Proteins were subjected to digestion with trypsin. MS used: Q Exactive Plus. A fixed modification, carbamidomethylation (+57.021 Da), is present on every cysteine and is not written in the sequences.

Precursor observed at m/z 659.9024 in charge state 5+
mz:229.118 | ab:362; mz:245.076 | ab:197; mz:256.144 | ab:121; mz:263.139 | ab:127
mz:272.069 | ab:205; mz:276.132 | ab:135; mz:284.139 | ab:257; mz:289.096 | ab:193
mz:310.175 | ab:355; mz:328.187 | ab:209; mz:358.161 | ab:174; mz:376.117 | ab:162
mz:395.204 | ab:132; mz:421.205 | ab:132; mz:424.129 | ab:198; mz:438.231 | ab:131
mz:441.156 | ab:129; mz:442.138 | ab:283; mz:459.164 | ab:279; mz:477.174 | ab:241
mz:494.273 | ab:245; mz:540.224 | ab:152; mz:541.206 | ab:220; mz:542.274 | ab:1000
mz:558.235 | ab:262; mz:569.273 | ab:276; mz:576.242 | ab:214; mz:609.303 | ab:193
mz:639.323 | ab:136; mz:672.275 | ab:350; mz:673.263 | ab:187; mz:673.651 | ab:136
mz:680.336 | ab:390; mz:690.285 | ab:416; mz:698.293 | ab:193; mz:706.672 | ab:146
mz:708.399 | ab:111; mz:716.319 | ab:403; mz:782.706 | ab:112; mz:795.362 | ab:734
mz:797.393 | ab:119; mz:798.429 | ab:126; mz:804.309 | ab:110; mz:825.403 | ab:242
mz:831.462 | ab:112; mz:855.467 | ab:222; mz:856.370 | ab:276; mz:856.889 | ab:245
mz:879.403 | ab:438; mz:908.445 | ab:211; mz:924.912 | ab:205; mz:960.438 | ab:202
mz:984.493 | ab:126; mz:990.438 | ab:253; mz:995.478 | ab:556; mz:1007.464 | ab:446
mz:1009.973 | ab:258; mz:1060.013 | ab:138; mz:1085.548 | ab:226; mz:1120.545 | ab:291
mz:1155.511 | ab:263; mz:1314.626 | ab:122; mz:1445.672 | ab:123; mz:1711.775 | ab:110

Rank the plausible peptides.
- QCTSVNMEDLVVAHHEMGHIQYFMQYK (99%)

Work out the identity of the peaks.
310.175 = y2; 438.231 = y3; 569.273 = y4; 879.403 = y6; 1007.464 = y7; 1120.545 = y8; 1314.626 = y10; 1445.672 = y11; 1711.775 = y13; 924.912 = y14++; 960.438 = y15++; 1009.973 = y16++; 673.651 = y16+++; 706.672 = y17+++; 782.706 = y19+++; 289.096 = b2; 477.174 = b4; 576.242 = b5; 690.285 = b6; 421.205 = y3-NH3; 990.438 = y7-NH3; 272.069 = b2-NH3; 459.164 = b4-H2O; 558.235 = b5-H2O; 672.275 = b6-H2O; 673.263 = b6-NH3; 804.309 = b7-NH3; 229.118 = int(DL); 245.076 = int(ED); 328.187 = int(DLV); 358.161 = int(EDL); 376.117 = int(MED); 542.274 = int(HIQY)